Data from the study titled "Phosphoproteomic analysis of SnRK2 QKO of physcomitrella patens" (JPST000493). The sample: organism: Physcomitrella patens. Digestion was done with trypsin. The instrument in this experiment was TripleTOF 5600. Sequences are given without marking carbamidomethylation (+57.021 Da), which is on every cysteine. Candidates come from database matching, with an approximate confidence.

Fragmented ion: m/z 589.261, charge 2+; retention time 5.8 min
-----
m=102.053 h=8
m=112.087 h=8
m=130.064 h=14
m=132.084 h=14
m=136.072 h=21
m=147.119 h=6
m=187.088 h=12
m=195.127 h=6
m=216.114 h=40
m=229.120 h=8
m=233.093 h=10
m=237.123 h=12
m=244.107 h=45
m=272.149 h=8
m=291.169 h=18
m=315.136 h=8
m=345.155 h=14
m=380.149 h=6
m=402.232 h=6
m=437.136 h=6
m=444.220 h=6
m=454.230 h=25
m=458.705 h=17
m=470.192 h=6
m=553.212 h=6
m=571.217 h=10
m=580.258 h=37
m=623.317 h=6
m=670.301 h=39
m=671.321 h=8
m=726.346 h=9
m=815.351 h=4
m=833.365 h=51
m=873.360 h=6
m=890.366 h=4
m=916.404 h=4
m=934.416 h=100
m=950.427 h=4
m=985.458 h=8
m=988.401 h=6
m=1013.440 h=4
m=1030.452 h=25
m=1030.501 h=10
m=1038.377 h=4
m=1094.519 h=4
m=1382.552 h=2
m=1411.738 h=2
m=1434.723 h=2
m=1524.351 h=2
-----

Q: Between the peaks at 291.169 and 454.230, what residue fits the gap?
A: The spacing comes out at 163.061. That corresponds to tyrosine (Y), residue mass 163.063.

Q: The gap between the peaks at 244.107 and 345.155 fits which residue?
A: Delta = 101.048; match: threonine (T) (residue mass 101.048).

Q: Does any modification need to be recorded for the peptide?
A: No modifications to list.

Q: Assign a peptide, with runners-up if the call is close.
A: GWTYSEYGSK
Chance of being right: 99%

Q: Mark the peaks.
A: 291.169 y(3) +GSK | 454.230 y(4) +Y | 670.301 y(6) +SE | 833.365 y(7) +Y | 934.416 y(8) +T | 244.107 b(2) +GW | 345.155 b(3) +T | 815.351 y(7)-H2O | 916.404 y(8)-H2O | 458.705 y(8)-H2O++ | 216.114 a(2) | 580.258 prec-H2O++